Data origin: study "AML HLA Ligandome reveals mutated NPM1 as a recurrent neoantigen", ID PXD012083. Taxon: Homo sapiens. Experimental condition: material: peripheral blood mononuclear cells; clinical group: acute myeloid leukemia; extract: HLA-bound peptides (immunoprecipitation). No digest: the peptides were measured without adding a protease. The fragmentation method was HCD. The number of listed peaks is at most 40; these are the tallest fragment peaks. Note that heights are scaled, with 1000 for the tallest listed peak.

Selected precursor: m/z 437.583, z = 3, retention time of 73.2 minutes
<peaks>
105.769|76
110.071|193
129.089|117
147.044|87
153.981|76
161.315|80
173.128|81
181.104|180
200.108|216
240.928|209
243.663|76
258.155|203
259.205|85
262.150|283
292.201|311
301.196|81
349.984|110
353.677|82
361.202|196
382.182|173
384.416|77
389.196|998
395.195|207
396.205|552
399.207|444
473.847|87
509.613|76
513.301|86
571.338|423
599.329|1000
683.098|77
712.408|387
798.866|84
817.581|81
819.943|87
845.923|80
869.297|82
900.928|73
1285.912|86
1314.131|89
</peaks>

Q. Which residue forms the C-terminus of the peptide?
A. Arginine [R].

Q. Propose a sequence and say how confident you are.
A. RTMPLLSLHSR
Est. probability: 99%

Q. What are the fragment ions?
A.
599.329: b5
389.196: b3
399.207: y3
571.338: a5
712.408: b6
262.150: y2
200.108: y3²⁺
258.155: b2
361.202: a3
110.071: imm(H)
382.182: y3-NH3